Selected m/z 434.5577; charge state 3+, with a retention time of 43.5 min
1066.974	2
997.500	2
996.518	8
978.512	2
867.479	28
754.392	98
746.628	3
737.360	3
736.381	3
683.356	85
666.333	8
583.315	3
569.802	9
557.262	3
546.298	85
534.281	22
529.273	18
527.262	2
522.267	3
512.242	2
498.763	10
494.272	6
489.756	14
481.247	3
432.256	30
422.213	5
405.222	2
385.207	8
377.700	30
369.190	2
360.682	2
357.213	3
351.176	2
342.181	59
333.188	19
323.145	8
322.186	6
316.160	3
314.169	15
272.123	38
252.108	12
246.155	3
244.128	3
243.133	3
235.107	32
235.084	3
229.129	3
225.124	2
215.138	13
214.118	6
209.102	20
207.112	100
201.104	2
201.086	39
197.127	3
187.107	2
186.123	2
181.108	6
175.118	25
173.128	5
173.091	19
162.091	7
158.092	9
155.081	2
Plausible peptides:
- YAAEIAHNVSAR | near certain
Elemental formula: C56H88N18O18; Monoisotopic mass: 1300.6524 Da; Precursor mass error: -0.9 ppm; Explained intensity: 94%; Bonds covered: 11 of 11; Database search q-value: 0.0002; Residues the ladder does not order: none
Assignments:
158.09 y1-NH3
173.09 AE-CO internal
175.12 y1
181.11 AH-CO internal
186.12 NV-CO internal
187.11 VS internal
201.09 AE internal
207.11 a2
209.10 AH internal
214.12 NV internal
215.14 EI-CO internal
225.12 EI-H2O internal
229.13 y2-NH3
235.11 b2
243.13 EI internal
246.16 y2
252.11 HN internal
272.12 AAE internal
314.17 AEI internal
316.16 y3-NH3
322.19 IAH internal
323.15 AHN internal
333.19 y3
342.18 y6²⁺
351.18 HNV internal
369.19 y7-NH3²⁺
377.70 y7²⁺
385.21 AAEI internal
422.21 AHNV internal
432.26 y4
489.76 y9-H2O²⁺
498.76 y9²⁺
529.27 y5-NH3
534.28 y10²⁺
546.30 y5
569.80 y11²⁺
666.33 y6-NH3
683.36 y6
736.38 y7-H2O
737.36 y7-NH3
754.39 y7
867.48 y8
978.51 y9-H2O
996.52 y9

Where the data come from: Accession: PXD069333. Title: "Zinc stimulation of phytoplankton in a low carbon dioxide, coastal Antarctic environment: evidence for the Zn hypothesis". Shipboard incubation experiments with natural coastal Antarctic phytoplankton communities tested whether zinc, iron and vitamin B12 limit growth. Seawater was amended with iron, zinc, B12, combinations, or the iron chelator desferrioxamine B, and the biomass was analysed by metaproteomics to detect zinc and iron stress proteins. Experimental condition: organism: marine phytoplankton community (marine metagenome); material: seawater particulate biomass on GFF filter; setting: coastal Antarctic surface ocean, shipboard incubation. Proteins were proteolysed with trypsin. The peptides were measured on Orbitrap Fusion.